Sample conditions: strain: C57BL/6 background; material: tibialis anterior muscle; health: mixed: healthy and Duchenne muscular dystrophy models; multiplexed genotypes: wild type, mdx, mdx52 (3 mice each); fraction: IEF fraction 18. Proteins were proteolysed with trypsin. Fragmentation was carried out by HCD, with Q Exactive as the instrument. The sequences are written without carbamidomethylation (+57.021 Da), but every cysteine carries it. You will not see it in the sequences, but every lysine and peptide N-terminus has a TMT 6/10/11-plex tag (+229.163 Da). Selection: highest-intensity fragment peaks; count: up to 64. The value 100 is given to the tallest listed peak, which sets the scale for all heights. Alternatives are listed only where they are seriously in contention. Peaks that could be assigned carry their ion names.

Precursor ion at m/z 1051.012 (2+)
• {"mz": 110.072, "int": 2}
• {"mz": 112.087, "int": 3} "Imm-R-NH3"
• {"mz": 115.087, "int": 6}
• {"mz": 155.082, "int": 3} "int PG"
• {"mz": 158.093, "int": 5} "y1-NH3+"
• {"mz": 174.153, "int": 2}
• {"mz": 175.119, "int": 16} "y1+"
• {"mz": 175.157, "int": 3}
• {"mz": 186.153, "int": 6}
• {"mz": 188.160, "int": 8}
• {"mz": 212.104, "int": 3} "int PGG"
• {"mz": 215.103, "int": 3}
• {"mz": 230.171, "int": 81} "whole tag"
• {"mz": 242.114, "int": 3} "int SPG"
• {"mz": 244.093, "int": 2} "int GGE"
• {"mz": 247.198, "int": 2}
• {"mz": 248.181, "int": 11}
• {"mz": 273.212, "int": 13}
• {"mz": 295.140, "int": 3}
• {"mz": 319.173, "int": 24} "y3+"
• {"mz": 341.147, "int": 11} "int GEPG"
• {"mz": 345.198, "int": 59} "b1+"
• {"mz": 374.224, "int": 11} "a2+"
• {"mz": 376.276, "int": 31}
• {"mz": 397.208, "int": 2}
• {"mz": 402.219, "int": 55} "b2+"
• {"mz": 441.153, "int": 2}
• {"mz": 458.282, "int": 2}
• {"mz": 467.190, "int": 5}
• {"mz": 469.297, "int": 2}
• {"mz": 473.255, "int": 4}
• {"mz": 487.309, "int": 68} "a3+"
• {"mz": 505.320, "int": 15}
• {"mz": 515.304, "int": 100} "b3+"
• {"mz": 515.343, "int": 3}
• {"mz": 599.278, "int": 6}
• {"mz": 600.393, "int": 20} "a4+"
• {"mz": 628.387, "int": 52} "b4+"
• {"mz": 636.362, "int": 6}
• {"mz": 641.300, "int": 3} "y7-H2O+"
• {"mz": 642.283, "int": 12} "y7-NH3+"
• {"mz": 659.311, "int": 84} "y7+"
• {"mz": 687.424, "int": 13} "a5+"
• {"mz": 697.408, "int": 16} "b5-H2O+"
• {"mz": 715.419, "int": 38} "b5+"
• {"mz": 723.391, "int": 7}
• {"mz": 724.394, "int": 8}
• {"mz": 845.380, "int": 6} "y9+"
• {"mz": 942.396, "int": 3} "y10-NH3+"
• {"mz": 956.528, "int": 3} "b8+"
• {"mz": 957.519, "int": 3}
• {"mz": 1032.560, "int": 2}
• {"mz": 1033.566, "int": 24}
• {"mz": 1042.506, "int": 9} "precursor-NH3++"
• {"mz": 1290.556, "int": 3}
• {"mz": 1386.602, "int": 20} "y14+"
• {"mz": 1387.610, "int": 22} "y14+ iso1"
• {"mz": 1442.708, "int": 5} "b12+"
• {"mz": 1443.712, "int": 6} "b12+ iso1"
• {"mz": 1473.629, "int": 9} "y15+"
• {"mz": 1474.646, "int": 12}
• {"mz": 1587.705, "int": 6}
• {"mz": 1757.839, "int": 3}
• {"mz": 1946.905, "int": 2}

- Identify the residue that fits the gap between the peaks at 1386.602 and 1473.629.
  The gap amounts to 87.027; the matching residue is serine (S) at residue mass 87.032.

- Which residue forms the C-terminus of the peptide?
  R, that is, arginine.

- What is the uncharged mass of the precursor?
  From (m/z − 1.00728) × 2 we get 2100.009 Da.

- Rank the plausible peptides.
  {"DGLLSPGSWNGEPGGEGSR": "99%"}

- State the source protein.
  Junctophilin-2 (Jph2, Q9ET78), residues 497 to 515.

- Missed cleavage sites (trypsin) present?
  The peptide contains none.